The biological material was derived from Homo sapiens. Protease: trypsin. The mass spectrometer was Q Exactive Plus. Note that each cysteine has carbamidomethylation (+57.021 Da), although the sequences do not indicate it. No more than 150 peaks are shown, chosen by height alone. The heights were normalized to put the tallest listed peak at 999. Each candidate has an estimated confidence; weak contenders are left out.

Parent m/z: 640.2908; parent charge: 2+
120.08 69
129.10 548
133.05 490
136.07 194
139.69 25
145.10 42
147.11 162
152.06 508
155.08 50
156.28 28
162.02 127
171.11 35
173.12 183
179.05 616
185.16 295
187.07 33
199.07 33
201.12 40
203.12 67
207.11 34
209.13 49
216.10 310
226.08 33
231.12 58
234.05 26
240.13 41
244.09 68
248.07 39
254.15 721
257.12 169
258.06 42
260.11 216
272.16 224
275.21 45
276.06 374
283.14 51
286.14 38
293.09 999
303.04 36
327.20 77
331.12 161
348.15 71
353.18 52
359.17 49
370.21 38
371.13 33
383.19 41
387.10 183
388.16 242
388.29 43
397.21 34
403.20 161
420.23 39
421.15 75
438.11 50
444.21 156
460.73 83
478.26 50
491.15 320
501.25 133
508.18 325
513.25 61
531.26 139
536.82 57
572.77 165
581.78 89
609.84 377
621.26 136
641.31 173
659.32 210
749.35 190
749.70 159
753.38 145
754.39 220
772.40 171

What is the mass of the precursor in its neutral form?
Taking the proton mass 1.00728 off the m/z and then multiplying by 2 gives 1278.567 Da.

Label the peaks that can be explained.
179.05: y1
293.09: y2
421.15: y3
508.18: y4
621.26: y5
272.16: b3
403.20: b4
531.26: b5
659.32: b6
772.40: b7
276.06: y2-NH3
491.15: y4-NH3
155.08: b2-H2O
254.15: b3-H2O
513.25: b5-H2O
754.39: b7-H2O
145.10: a2
201.12: internal-TV
203.12: internal-VM-CO
216.10: internal-SQ
231.12: internal-VM
257.12: internal-QQ
260.11: internal-MQ
359.17: internal-VMQ
370.21: internal-QQL
388.16: internal-MQQ
501.25: internal-MQQL

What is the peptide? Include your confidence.
1. ATVMQQLSQNC [confident]

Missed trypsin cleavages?
Zero missed sites.

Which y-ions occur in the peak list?
y1, y2, y3, y4 and y5.

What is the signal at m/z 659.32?
At m/z 659.32 the ion is b6, which denotes the first 6 residues (ATVMQQ), charge 1+.

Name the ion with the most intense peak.
Assignment for m/z 293.09: y2, i.e. the last 2 residues (NC), charge 1+.